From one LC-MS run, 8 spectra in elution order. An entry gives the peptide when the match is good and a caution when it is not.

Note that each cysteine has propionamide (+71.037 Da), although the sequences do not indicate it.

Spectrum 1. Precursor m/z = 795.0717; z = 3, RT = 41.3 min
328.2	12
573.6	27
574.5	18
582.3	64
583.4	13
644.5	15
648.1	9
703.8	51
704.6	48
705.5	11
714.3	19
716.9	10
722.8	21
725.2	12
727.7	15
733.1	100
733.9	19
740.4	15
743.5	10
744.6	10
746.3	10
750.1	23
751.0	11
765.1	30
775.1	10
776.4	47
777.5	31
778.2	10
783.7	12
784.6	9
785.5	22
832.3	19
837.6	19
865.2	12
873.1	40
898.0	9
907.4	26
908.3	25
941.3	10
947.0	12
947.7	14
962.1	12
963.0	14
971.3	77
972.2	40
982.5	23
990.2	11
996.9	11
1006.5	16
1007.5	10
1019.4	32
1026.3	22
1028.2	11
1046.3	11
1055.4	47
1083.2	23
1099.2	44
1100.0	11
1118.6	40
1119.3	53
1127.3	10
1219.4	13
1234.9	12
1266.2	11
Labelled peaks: 873.1 (y15(2+)), 971.3 (y17(2+) +PV), 1006.5 (y18(2+) +A), 1055.4 (y19(2+) +P), 703.8 (y19(3+)), 733.1 (y20(3+) +S), 1219.4 (b12), 1019.4 (b19(2+)), 1083.2 (b20(2+) +Q), 1118.6 (b21(2+) +A), 746.3 (b21(3+)), 328.2 (y3-H2O), 582.3 (y15(3+) or y10(2+))
Proposed sequence: GESPAPVPVRNDQMARPAYQAK picked at isotope +1 (low, 60%) / GESPAPVPVRN[Deamidated]DQMARPAYQAK (very low, 25%)

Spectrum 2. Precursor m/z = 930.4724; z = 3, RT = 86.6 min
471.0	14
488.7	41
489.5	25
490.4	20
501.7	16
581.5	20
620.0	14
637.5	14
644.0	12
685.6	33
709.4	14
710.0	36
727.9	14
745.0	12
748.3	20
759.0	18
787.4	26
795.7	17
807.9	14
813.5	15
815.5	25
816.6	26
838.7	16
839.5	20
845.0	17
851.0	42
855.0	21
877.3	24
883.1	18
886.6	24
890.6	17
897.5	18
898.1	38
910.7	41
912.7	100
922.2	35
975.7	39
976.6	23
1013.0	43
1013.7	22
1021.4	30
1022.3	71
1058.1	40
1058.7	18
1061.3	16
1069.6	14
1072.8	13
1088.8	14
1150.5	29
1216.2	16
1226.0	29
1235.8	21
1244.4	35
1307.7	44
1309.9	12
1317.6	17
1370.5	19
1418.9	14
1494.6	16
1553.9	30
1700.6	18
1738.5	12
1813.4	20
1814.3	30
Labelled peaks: 838.7 (y7), 975.7 (y8 +H), 488.7 (y8(2+)), 1088.8 (y9 +I), 1021.4 (y18(2+)), 1309.9 (y23(2+)), 897.5 (y24(3+) +A), 759.0 (b14(2+)), 851.0 (b16(2+) +AL), 1814.3 (b17 +I), 1307.7 (b24(2+)), 976.6 (y8 isotope)
Proposed sequence: VAGIEYDPNRSSNIALIHYADGEKR picked at isotope +1 (high, 85%)

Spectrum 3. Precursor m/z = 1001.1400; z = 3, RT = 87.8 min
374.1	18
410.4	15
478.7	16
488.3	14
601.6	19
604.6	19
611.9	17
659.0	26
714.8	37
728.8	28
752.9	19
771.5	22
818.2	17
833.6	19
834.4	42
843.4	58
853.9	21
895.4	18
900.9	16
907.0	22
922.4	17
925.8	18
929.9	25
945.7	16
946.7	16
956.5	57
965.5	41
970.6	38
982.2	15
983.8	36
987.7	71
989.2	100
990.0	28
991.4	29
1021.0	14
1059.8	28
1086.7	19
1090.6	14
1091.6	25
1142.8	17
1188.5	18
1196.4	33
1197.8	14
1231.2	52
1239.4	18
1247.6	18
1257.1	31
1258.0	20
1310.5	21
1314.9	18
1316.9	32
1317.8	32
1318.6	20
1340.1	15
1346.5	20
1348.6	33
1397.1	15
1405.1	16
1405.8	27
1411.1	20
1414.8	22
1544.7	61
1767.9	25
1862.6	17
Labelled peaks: 374.1 (y3 +QAR), 488.3 (y4 +N), 601.6 (y5 +I), 714.8 (y6 +L), 1090.6 (y9 +FND), 1316.9 (y11 +PE), 659.0 (y11(2+)), 1544.7 (y13 +NN), 1247.6 (y21(2+)), 1348.6 (y23(2+) +TT), 965.5 (b9), 843.4 (b15(2+)), 956.5 (b17(2+) +PE), 1314.9 (b23(2+)), 1059.8 (y18-H2O(2+)), 834.4 (b15-H2O(2+)), 1021.0 (b18-H2O(2+)), 1317.8 (y11 isotope)
Proposed sequence: M[Oxidation]SATTTQQ[Deamidated]VSNKYNNPEFNDLINQAR (very low, 25%) / M[Oxidation]SATTTQ[Deamidated]QVSNKYNNPEFNDLINQAR (very low, 25%) / M[Oxidation]SATTTQQVSNKYNN[Deamidated]PEFNDLINQAR (very low, 15%) / M[Oxidation]SATTTQQVSN[Deamidated]KYNNPEFNDLINQAR (very low, 15%)

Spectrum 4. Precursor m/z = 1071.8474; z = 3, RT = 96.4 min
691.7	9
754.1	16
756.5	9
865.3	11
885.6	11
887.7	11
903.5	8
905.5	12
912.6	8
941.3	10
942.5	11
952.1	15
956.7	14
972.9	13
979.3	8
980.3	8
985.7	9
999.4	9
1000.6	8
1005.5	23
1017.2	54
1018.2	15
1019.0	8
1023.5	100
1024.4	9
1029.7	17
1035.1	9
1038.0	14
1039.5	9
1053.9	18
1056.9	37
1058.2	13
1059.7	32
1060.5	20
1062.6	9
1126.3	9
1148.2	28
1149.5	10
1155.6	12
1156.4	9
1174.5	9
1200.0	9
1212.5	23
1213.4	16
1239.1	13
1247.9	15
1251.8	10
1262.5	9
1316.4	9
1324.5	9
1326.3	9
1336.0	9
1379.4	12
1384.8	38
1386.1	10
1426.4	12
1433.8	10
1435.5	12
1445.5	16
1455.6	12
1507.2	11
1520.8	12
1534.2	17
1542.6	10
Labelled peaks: 905.5 (y7), 1149.5 (y9 +MI), 985.7 (y17(2+)), 1035.1 (y18(2+) +V), 1155.6 (y20(2+) +KI), 1384.8 (y24(2+)), 1445.5 (b13), 1542.6 (b14 +P), 1023.5 (b19-H2O(2+))
Proposed sequence: TPFVVEDDKIVSN[Deamidated]PEYGATMINTEKEER picked at isotope +1 (moderate, 80%)

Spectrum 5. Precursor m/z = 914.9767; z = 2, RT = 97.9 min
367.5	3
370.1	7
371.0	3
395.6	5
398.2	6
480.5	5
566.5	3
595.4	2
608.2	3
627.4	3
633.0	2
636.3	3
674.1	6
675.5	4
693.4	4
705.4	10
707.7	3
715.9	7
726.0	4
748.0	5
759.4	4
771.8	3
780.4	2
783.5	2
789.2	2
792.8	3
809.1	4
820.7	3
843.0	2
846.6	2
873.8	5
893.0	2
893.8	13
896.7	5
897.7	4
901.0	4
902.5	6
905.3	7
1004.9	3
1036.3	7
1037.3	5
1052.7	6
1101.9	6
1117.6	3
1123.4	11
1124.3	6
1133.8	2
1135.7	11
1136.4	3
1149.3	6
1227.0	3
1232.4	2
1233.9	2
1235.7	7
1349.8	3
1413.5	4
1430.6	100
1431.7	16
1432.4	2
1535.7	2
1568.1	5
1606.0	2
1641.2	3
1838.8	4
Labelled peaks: 608.2 (y5), 705.4 (y6 +P), 1036.3 (y9 +DTD), 1135.7 (y10 +V), 1430.6 (y13 +PVV), 715.9 (y13(2+)), 398.2 (b5), 693.4 (b8 +PVV), 1123.4 (b12), 1349.8 (b14 +PE), 1117.6 (y10-H2O), 675.5 (b8-H2O), 370.1 (a5), 1037.3 (y9 isotope), 1124.3 (b12 isotope), 1431.7 (y13 isotope)
Proposed sequence: LAGGVPVVVDTDPENAFK picked at isotope +1 (high, 90%)

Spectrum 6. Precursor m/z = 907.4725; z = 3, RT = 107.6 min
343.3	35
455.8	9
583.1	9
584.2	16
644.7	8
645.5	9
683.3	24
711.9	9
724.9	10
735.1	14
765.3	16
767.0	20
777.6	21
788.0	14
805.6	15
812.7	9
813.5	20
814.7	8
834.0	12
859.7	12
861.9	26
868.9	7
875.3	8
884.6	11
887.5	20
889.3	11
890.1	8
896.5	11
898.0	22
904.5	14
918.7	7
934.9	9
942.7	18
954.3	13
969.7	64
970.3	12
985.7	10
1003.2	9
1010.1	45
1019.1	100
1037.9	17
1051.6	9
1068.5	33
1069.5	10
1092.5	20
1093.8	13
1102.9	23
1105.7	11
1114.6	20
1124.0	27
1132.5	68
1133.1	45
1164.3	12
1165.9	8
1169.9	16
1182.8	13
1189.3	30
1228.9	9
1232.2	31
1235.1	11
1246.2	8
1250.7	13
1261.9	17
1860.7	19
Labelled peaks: 645.5 (y7), 777.6 (y16(2+)), 812.7 (y17(2+) +A), 861.9 (y18(2+) +P), 969.7 (y20(2+) +ES), 1019.1 (y21(2+) +V), 1068.5 (y22(2+) +V), 1132.5 (y23(2+) +Q), 1189.3 (y24(2+) +I), 1246.2 (y25(2+) +L), 343.3 (b3 +NDL), 584.2 (b5 +IQ), 683.3 (b6 +V), 1037.9 (b20(2+)), 1010.1 (y21-H2O(2+))
Proposed sequence: NDLIQVVESPAGTGHEAQIDGLSIAGK picked at isotope +1 (high, 90%)

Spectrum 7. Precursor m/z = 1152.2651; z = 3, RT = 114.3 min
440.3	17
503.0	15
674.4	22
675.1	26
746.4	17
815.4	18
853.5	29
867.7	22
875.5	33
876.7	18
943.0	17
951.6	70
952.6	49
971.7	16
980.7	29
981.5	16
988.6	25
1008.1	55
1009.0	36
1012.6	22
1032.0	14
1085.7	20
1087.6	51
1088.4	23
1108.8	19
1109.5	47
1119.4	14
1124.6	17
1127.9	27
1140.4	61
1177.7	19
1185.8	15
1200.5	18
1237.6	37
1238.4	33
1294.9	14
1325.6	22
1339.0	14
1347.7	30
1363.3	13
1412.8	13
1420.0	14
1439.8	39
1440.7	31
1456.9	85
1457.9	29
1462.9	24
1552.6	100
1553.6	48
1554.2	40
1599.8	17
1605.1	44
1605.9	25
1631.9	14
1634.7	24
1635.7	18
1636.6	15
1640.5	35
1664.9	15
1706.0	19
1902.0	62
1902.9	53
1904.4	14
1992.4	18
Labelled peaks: 746.4 (y6), 875.5 (y7 +E), 988.6 (y8 +L), 1087.6 (y9 +V), 1200.5 (y10 +I), 1347.7 (y11 +F), 674.4 (y11(2+)), 1462.9 (y12 +D), 1634.7 (y14 +GD), 1706.0 (y15 +A), 853.5 (y15(2+)), 1902.0 (y17 +PV), 951.6 (y17(2+)), 1008.1 (y18(2+) +I), 1456.9 (y27(2+)), 1085.7 (y31(3+)), 867.7 (b9), 980.7 (b10 +I), 1124.6 (b12 +SG), 1439.8 (b15 +LSD), 1127.9 (b23(2+)), 1605.1 (b31(2+)), 1640.5 (b32(2+) +A), 971.7 (y27(3+) or y8-NH3), 1109.5 (y20(2+) or y32(3+)), 1237.6 (b13 or y23(2+)), 876.7 (y7 isotope), 1088.4 (y9 isotope), 1440.7 (b15 isotope), 1635.7 (y14 isotope), 1902.9 (y17 isotope)
Proposed sequence: KAGPSTPVEISGLSDIPVAGDDFIVLENEKEAR picked at isotope +1 (very high, 99%)

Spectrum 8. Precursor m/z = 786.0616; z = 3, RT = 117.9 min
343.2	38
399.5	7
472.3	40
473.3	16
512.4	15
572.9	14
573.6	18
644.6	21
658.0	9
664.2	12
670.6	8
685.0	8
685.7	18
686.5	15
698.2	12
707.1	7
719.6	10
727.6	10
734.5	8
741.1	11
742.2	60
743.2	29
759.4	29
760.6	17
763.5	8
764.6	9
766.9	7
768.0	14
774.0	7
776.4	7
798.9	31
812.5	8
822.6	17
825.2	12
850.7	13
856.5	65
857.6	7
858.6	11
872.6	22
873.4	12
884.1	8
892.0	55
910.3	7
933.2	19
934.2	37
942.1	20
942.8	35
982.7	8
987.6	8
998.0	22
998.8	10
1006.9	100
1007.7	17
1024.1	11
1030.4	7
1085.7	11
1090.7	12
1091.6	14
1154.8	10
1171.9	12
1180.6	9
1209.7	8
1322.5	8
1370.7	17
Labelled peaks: 343.2 (y3 +PAR), 472.3 (y4 +E), 573.6 (y5 +T), 644.6 (y6 +A), 759.4 (y7 +D), 872.6 (y8 +I), 1085.7 (y19(2+)), 512.4 (b9(2+)), 1370.7 (b12 +TDM), 742.2 (b13(2+) +L), 798.9 (b14(2+) +I), 856.5 (b15(2+) +D), 892.0 (b16(2+) +A), 942.8 (b17(2+) +T), 1006.9 (b18(2+) +E), 998.0 (b18-H2O(2+)), 473.3 (y4 isotope), 760.6 (y7 isotope), 873.4 (y8 isotope)
Proposed sequence: ANELWRGPVTDMLIDATEPAR picked at isotope +1 (very high, 99%)

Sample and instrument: The sample under study is from Eubacterium maltosivorans. Eubacterium maltosivorans, a human intestinal acetogen, was grown on lactate plus acetate, on H2/CO2, or on glucose to find proteins involved in lactate use and in the Wood-Ljungdahl pathway. Cell proteomes from each growth condition (three biological replicates each) were compared. Digest: trypsin. Fragmentation: CID; instrument: LTQ Orbitrap. Fragment masses are of low resolution, good to about 0.5 m/z.